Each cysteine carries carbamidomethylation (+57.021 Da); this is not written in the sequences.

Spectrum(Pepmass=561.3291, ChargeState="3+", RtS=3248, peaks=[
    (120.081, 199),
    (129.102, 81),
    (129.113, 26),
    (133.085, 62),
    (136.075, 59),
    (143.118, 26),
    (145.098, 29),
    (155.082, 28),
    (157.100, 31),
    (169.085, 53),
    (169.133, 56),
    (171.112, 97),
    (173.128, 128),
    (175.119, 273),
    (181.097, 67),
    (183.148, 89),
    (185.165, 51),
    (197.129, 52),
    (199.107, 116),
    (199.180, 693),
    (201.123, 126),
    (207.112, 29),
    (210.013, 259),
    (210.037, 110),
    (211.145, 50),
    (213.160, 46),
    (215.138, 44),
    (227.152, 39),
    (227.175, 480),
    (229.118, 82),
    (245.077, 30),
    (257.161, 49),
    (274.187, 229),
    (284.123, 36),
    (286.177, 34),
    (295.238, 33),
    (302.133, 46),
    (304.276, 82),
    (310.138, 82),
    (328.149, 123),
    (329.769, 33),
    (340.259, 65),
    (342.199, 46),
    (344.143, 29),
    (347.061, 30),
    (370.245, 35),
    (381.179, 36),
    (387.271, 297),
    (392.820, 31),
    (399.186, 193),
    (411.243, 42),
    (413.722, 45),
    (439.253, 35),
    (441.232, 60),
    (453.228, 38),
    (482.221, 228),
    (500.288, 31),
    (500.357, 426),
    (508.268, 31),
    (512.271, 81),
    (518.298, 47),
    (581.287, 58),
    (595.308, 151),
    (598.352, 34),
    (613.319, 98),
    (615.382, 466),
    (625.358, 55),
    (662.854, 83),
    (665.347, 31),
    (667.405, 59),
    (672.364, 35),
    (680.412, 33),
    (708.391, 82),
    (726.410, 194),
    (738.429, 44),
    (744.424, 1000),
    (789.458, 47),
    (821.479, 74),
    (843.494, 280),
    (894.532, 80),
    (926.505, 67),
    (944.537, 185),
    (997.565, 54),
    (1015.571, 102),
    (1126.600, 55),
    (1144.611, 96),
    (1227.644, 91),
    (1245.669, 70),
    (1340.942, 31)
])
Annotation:
175.119	y1 +R
274.187	y2 +V
387.271	y3 +L
500.357	y4 +L
615.382	y5 +D
744.424	y6 +E
843.494	y7 +V
944.537	y8 +T
1015.571	y9 +A
1144.611	y10 +E
1245.669	y11 +T
227.175	b2 +LI
340.259	b3 +L
667.405	b6 +PTE
738.429	b7 +A
257.161	y2-NH3
370.245	y3-NH3
598.352	y5-NH3
726.410	y6-H2O
997.565	y9-H2O
1126.600	y10-H2O
1227.644	y11-H2O
662.854	y12-H2O^2
821.479	b8-H2O
199.180	a2
171.112	internal PT-CO
173.128	internal TV-CO
181.097	internal PT-H2O
183.148	internal LP-CO
185.165	internal LV-CO
199.107	internal PT
201.123	internal TV
211.145	internal LP
213.160	internal LV
229.118	internal VE
245.077	internal ED
284.123	internal TEA-H2O
302.133	internal TEA
310.138	internal PTE-H2O
328.149	internal PTE
342.199	internal DLL
344.143	internal VED
399.186	internal PTEA
441.232	internal LPTE
129.113	imm R
Sequence: LILPTEATVEDLLVR (prob. 99%)
Modifications: none | Precursor error: -0.4 ppm | Bond coverage: 13 of 14 | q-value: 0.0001 | Protein match: Ubiquitin thioesterase OTU (TGGT1_277990, S7V096) | Residues: 14-28 | Observed mass: 1680.965 Da

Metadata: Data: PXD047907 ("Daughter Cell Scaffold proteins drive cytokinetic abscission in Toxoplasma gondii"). Taxon: Toxoplasma gondii GT1. Experimental condition: material: tachyzoites. Proteins were digested with trypsin. Spectra from Q Exactive.